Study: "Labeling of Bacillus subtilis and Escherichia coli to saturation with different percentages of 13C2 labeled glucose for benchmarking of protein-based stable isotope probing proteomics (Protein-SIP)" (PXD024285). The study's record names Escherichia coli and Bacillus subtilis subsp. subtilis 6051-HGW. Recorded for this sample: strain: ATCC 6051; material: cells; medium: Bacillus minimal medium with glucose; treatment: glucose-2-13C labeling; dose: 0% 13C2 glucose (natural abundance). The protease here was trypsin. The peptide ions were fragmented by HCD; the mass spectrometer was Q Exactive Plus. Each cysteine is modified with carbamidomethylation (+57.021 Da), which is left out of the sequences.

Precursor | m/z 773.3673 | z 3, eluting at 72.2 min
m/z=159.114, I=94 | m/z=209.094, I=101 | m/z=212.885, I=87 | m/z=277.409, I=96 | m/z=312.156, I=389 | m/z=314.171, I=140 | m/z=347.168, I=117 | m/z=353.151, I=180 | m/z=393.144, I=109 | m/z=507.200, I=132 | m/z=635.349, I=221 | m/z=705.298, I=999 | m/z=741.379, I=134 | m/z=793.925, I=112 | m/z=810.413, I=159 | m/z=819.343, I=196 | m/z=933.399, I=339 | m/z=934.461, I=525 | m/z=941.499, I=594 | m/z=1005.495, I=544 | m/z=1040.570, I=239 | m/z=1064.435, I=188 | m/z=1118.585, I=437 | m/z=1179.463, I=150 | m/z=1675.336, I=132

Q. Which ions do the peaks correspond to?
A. 705.30 -> y6; 941.50 -> b9; 933.40 -> y8; 1040.57 -> b10; 819.34 -> y7; 1064.44 -> y9; 353.15 -> y6²⁺; 810.41 -> b8-H2O; 1179.46 -> y10; 314.17 -> VVD internal; 741.38 -> b7; 507.20 -> y4; 347.17 -> y3

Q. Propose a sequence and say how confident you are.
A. NKGVLNDSIVVDMNNPTCGDR
Probability: 0.99